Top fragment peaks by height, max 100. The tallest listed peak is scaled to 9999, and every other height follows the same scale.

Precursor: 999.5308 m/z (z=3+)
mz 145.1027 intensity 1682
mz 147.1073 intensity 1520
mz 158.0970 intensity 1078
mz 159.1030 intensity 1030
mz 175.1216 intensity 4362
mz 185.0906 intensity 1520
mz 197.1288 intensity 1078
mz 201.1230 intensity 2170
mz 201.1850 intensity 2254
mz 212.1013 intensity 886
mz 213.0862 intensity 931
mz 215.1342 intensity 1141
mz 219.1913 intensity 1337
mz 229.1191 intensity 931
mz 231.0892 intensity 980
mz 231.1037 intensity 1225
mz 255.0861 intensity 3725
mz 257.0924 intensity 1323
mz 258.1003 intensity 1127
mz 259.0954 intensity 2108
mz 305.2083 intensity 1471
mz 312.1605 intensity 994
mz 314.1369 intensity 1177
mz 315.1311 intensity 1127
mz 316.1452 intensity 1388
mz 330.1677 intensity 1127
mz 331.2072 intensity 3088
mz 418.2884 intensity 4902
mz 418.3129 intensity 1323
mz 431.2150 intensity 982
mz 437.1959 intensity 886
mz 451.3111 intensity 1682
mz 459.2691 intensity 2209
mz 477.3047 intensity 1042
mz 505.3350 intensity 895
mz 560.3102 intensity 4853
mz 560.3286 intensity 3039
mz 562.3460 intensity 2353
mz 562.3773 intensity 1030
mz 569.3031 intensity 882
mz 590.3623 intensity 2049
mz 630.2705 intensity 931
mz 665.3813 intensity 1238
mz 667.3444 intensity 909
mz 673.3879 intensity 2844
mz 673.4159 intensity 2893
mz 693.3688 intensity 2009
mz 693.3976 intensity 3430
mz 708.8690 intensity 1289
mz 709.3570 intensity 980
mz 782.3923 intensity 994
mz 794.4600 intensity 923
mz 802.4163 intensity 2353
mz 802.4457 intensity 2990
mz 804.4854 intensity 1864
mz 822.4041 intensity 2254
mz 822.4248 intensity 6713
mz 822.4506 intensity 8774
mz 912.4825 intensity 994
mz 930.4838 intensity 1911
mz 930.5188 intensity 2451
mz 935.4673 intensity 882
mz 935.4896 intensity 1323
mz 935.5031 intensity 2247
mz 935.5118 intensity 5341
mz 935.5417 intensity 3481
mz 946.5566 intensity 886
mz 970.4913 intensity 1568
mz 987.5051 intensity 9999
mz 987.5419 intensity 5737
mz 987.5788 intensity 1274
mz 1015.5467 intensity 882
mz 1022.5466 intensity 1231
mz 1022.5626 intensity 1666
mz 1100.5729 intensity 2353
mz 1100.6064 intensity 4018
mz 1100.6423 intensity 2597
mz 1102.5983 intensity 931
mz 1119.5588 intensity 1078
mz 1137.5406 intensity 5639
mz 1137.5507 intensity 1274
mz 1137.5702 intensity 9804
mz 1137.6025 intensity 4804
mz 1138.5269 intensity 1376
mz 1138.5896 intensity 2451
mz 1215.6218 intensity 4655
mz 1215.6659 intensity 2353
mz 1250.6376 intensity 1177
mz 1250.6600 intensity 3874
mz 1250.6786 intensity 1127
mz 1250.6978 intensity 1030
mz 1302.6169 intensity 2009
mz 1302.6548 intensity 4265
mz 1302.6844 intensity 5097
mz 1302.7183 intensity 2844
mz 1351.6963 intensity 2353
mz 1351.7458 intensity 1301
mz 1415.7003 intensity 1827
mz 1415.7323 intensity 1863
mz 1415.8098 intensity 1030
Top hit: [+304.2054]-LSGMEISDLTTELSDLGQEITQGVR, very high, 99%
Modified residues: an iTRAQ 8-plex tag on the N-terminus
Elemental formula: C119[13C]7H214N33[15N]O47S
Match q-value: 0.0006
Measured neutral mass: 2995.571 Da
Order not shown by the fragments: T11-E12, G23-V24
Fragment ions: 987.5051 -> y9 | 1137.5702 -> b8 | 822.4248 -> b5 | 935.5118 -> b6 | 418.2884 -> b1 | 560.3102 -> y5 | 1215.6218 -> y11 | 175.1216 -> y1 | 1302.6548 -> y12 | 1100.6064 -> y10 | 1250.6600 -> b9 | 693.3976 -> b4 | 331.2072 -> y3 | 802.4457 -> y7 | 673.3879 -> y6 | 562.3460 -> b3 | 1351.6963 -> b10 | 459.2691 -> y4 | 930.4838 -> y8 | 1415.7323 -> y13 | 970.4913 -> y9-NH3 | 305.2083 -> cleaved tag | 1022.5466 -> b7 | 1119.5588 -> b8-H2O | 912.4825 -> y8-H2O | 505.3350 -> b2

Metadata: Sample source (organism): Arachis hypogaea. The sample: run type: fraction series; material: shell; extract: high-pH reversed-phase peptide fraction; itraq channels: mixed treatment conditions. The digestion used trypsin. Acquired on TripleTOF 5600.